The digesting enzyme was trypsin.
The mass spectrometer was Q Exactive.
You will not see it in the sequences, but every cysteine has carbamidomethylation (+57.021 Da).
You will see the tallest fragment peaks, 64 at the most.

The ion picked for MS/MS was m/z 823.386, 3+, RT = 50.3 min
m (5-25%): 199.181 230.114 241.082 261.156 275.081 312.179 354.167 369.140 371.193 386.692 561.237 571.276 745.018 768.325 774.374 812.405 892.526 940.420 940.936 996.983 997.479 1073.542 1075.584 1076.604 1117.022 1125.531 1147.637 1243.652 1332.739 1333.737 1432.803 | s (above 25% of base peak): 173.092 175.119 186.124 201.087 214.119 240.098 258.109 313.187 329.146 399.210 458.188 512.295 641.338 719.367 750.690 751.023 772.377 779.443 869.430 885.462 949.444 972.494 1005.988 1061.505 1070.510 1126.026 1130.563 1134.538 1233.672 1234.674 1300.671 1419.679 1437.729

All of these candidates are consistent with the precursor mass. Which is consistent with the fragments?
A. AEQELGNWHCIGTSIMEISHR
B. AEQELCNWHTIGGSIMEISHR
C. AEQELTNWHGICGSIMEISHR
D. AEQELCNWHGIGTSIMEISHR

Answer: D

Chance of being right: 99%
Matched peaks:
173.092  a2
772.377  y6
949.444  y16^2
1130.563  y10
201.087  b2
1005.988  y17^2
1300.671  y12
1070.510  y18^2
1126.026  y19-NH3^2
258.109  int(EQ)
641.338  y5
329.146  b3
458.188  b4
399.210  y3
512.295  y4
719.367  y13^2
175.119  y1
972.494  y8
1134.538  y19^2
885.462  y7
869.430  y15^2
1061.505  y18-H2O^2
1437.729  y13
240.098  int(EQ-H2O)
940.936  y16-NH3^2
812.405  y14^2
1073.542  y9
1243.652  y11
997.479  y17-NH3^2
371.193  int(QEL)
571.276  b5
1125.531  y19-H2O^2
312.179  y2
386.692  y6^2
230.114  int(EQ-CO)
275.081  int(CN)
996.983  y17-H2O^2